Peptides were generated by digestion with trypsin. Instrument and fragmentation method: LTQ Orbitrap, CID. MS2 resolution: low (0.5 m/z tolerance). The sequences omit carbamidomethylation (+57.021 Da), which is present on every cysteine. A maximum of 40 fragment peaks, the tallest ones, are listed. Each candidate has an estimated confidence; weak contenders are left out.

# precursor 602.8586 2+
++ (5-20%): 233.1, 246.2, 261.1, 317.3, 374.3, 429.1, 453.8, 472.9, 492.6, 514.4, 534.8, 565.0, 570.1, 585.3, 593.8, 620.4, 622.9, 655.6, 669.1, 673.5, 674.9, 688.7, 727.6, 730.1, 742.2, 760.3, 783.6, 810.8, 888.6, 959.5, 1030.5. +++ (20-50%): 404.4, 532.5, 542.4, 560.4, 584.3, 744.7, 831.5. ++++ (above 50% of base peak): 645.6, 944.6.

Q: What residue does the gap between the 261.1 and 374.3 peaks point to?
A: The separation is 113.2, consistent with leucine or isoleucine (L/I) at residue mass 113.1.

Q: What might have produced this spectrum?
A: FIISVLQSAAR (confidence 0.99)

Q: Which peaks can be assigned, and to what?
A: 246.2 y_2 | 317.3 y_3 | 404.4 y_4 | 532.5 y_5 | 645.6 y_6 | 744.7 y_7 | 831.5 y_8 | 944.6 y_9 | 472.9 y_9^2 | 261.1 b_2 | 374.3 b_3 | 560.4 b_5 | 673.5 b_6 | 888.6 b_8 | 959.5 b_9 | 1030.5 b_10 | 514.4 y_5-H2O | 727.6 y_7-NH3 | 542.4 b_5-H2O | 655.6 b_6-H2O | 783.6 b_7-H2O | 233.1 a_2 | 593.8 parent-H2O^2